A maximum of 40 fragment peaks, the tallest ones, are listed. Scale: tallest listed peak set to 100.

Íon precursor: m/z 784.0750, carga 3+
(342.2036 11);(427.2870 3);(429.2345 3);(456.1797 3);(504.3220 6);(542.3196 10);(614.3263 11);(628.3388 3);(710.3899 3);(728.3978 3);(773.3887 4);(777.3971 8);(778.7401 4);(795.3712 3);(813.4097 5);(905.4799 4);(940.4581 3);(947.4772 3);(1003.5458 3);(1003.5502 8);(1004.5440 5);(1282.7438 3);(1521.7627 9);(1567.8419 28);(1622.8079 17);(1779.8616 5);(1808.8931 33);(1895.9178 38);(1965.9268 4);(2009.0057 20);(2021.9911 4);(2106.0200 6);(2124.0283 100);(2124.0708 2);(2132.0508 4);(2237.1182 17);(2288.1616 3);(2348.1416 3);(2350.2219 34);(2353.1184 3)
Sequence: LLDLSWTESC[Propionamide]KPTATEPLFK
Confidence: secure, 99%
Molecular formula: C107H168N24O33S; Monoisotopic mass: 2349.1926 Da; Precursor error: +4.5 ppm; Bond coverage: 10 of 19; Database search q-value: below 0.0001; Source protein: Protein mono-ADP-ribosyltransferase PARP4 (PARP4, Q9UKK3); Position in protein: 1284-1303; Protein's organism: Homo sapiens; Neutral mass: 2349.203 Da; Stretches of unproven order: E8-K11, P12-T13, A14-E16, P17-K20
Interpreted peaks: 342.2036 -> b3, 429.2345 -> internal-LDLS, 504.3220 -> y4, 542.3196 -> b5, 710.3899 -> b6-H2O, 728.3978 -> b6, 773.3887 -> b13(2+), 1003.5458 -> y9, 1521.7627 -> y13, 1622.8079 -> y14, 1808.8931 -> y15, 1895.9178 -> y16, 2009.0057 -> y17, 2106.0200 -> y18-H2O, 2124.0283 -> y18, 2237.1182 -> y19

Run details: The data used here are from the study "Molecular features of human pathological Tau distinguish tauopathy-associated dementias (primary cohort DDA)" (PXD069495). The sample originates from Homo sapiens. Recorded for this sample: material: cerebral cortex; clinical group: chronic traumatic encephalopathy; extract: sarkosyl-insoluble fraction. Proteins were cut into peptides with trypsin. The instrument in this experiment was timsTOF Pro.